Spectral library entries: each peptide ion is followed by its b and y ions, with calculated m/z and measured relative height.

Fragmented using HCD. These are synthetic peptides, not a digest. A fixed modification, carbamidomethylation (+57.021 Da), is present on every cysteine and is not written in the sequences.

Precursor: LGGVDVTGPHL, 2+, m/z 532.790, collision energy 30
132.102 6 y1+
171.113 31 b2+
228.134 39 b3+
269.161 8 y2+
327.203 11 b4+
366.214 14 y3+
423.235 30 y4+
442.230 13 b5+
467.243 4 b10++
476.248 3 y10++
524.283 56 y5+
541.298 2 b6+
623.351 26 y6+
642.346 2 b7+
738.378 100 y7+
837.446 11 y8+
894.468 42 y9+
933.479 5 b10+
951.489 80 y10+

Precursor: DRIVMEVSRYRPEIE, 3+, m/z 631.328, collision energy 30
148.060 50 y1+
261.145 9 y2+
272.135 18 b2+
484.288 9 b4+
487.240 14 y4+
543.790 18 b9++
574.807 100 y9++
615.328 14 b5+
625.322 73 b10++
643.341 5 y5+
703.372 9 b11++
704.848 18 y11++
744.371 59 b6+
754.382 41 y12++
806.404 14 y6+
810.924 59 y13++
843.439 9 b7+

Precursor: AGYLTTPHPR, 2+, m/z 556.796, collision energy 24
175.119 2 y1+
272.172 21 y2+
292.129 56 b3+
304.169 1 y5++
354.693 3 y6++
405.213 17 b4+
409.231 3 y3+
411.235 17 y7++
492.767 26 y8++
506.283 64 y4+
521.277 12 y9++
607.331 42 y5+
708.379 100 y6+
821.463 28 y7+
841.420 13 b8+
984.526 2 y8+